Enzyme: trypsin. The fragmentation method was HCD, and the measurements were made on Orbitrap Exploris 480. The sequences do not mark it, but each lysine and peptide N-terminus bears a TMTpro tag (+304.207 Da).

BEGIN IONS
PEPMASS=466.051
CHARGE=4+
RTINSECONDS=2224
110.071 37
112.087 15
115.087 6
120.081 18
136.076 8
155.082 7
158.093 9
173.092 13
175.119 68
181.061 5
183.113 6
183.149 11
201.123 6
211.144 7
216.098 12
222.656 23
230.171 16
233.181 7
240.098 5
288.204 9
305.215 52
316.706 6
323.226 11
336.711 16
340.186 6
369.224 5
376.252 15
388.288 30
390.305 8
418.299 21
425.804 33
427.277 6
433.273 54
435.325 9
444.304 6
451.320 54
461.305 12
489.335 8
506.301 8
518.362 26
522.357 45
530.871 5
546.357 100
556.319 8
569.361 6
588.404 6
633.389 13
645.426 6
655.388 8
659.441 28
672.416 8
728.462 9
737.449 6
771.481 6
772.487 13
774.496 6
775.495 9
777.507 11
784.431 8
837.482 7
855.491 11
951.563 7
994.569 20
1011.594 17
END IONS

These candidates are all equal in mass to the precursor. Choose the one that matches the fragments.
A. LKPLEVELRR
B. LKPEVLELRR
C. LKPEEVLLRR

A, namely LKPLEVELRR.

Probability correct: 0.99
Labelled peaks:
ion	m/z
imm(R-NH3)	112.087
y1-NH3	158.093
y1	175.119
y3(2+)	222.656
tag ion	305.215
y5(2+)	336.711
PLE internal	340.186
a1	390.305
b1	418.299
b2(2+)	425.804
y3-NH3	427.277
y3	444.304
y8(2+)	506.301
b4-NH3(2+)	522.357
b4(2+)	530.871
y4-NH3	556.319
y5-NH3	655.388
y5	672.416
KPLE internal	772.487
y6-NH3	784.431
y8-NH3	994.569
y8	1011.594